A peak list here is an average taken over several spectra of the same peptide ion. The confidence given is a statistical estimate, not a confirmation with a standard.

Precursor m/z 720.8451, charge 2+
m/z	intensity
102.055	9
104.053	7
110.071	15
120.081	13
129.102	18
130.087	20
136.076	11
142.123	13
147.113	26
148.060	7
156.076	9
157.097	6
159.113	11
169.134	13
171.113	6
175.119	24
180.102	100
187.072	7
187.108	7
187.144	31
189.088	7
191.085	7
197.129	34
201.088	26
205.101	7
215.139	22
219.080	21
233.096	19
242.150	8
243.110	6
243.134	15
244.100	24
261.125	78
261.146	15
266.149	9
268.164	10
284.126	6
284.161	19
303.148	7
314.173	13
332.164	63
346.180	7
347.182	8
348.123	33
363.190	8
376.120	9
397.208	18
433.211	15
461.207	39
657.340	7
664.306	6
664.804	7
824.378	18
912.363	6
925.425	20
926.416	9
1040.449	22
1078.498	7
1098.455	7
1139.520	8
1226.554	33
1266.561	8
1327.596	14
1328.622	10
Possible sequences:
1. ITSVDTPLGGDSEK plus a sodium ion in place of a proton (+21.982 Da), site not determined	99%
Protein match: RNA polymerase sigma factor RpoS (rpoS, P13445)
Position in protein: 219-232
Organism: Escherichia coli
Assigned peaks:
- 147.113: y1
- 363.190: y3
- 824.378: y8
- 925.425: y9
- 1040.449: y10
- 1139.520: y11
- 1226.554: y12
- 1327.596: y13
- 664.306: y13^2
- 215.139: b2
- 1078.498: b11
- 129.102: y1-H2O
- 130.087: y1-NH3
- 197.129: b2-H2O
- 284.161: b3-H2O
- 187.144: a2
- 268.164: internal-PLG
- 102.055: imm. E
- 664.804: y13^2+i
- 926.416: y9+i

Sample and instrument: Organism of origin: Escherichia coli. Precursors were fragmented using HCD.